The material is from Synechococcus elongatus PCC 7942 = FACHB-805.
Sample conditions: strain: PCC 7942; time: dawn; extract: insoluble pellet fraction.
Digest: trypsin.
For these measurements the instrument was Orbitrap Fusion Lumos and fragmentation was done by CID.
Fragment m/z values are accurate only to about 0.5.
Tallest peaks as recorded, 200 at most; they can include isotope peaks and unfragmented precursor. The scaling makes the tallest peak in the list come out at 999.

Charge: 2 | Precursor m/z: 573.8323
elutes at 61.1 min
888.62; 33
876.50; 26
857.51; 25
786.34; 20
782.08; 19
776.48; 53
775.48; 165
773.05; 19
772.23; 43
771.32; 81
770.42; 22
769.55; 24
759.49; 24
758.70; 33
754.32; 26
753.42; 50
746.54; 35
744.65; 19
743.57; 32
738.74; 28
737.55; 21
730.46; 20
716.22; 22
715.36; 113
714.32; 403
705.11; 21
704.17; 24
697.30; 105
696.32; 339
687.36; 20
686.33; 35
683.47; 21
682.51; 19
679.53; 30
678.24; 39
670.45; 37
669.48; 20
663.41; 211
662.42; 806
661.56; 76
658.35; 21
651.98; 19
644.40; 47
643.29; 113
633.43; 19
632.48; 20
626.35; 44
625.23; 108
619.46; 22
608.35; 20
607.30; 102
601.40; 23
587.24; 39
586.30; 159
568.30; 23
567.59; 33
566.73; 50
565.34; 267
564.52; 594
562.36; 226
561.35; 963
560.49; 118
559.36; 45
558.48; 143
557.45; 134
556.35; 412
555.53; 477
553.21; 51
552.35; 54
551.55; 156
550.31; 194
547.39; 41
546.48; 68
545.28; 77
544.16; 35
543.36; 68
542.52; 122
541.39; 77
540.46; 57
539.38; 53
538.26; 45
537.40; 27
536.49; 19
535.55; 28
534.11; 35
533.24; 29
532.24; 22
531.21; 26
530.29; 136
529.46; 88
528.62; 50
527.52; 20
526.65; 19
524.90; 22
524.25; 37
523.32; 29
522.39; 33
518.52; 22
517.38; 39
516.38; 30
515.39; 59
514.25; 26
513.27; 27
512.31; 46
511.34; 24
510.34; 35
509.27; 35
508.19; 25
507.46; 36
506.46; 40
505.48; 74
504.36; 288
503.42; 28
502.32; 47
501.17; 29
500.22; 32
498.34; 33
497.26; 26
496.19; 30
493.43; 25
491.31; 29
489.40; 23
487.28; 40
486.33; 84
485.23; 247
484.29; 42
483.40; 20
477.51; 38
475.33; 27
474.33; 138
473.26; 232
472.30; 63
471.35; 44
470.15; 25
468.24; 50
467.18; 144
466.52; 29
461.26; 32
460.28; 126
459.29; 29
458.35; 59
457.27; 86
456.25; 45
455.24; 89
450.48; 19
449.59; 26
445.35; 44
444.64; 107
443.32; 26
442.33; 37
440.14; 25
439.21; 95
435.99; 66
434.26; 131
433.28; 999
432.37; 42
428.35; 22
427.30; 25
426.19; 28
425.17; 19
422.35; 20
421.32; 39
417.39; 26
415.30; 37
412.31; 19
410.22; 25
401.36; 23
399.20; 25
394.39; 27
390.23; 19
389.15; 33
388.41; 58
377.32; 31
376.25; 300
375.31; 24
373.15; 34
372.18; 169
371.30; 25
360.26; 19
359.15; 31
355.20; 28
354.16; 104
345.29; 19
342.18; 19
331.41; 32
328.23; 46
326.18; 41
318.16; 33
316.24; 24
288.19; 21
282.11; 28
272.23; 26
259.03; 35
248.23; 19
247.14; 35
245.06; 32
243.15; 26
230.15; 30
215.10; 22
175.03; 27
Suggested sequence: EELLTGAGK[+229.1629] (very strong, 99%)
Elemental formula: C47[13C]4H88N11[15N]O17
Theoretical neutral mass: 1145.6495 Da
Precursor mass error: +0.5 ppm
Explained intensity: 48%
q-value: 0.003
Order not shown by the fragments: E1-L3
Matched peaks:
ion	m/z
b3-H2O+	354.16
b3-H2O+ isotope	355.20
b3+	372.18
b3+ isotope	373.15
y1+	376.25
y1+ isotope	377.32
y2+	433.28
y2+ isotope	434.26
a4+	457.27
b4-H2O+	467.18
b4-H2O+ isotope	468.24
b4+	485.23
y3+	504.36
y3+ isotope	505.48
y4+	561.35
y4+ isotope	562.36
p-H2O++	564.52
b5-H2O+	568.30
b5+	586.30
b5+ isotope	587.24
b6-H2O+	625.23
b6-H2O+ isotope	626.35
b6+	643.29
y5+	662.42
y5+ isotope	663.41
b7-H2O+	696.32
b7-H2O+ isotope	697.30
b7+	714.32
b7+ isotope	715.36
b8+	771.32
b8+ isotope	772.23
y6+	775.48
y6+ isotope	776.48